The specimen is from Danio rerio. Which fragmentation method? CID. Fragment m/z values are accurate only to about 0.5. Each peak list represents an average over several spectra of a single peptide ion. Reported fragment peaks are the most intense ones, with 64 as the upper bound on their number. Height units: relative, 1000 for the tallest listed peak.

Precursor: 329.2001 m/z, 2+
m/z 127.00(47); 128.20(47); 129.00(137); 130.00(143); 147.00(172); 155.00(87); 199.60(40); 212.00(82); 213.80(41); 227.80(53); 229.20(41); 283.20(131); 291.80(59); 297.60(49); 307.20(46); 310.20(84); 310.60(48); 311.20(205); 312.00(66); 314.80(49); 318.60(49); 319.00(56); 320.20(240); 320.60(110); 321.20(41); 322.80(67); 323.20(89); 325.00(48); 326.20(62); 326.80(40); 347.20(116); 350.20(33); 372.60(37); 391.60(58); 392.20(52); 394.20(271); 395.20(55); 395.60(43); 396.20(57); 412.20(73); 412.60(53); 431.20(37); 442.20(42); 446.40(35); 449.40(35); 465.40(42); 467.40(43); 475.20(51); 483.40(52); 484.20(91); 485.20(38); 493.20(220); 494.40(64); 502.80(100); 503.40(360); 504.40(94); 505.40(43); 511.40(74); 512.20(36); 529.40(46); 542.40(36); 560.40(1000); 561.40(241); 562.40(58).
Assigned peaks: y1 +K (147.00); y3 +TV (347.20); y5 +GV (503.40); y6 +G (560.40); b2 +PG (155.00); b3 +G (212.00); b4 +V (311.20); b5 +T (412.20); b6 +V (511.40); y1-H2O (129.00); y1-NH3 (130.00); b5-H2O (394.20); b6-H2O (493.20); a2 (127.00); precursor-H2O^2 (320.20); b5-H2O 13C (395.20); b6-H2O 13C (494.40); y5 13C (504.40); y6 13C (561.40)
Assignment: PGGVTVK
Estimated confidence: almost certain
Modifications: none | Chemical formula: C29H52N8O9 | Share of listed intensity explained: 60%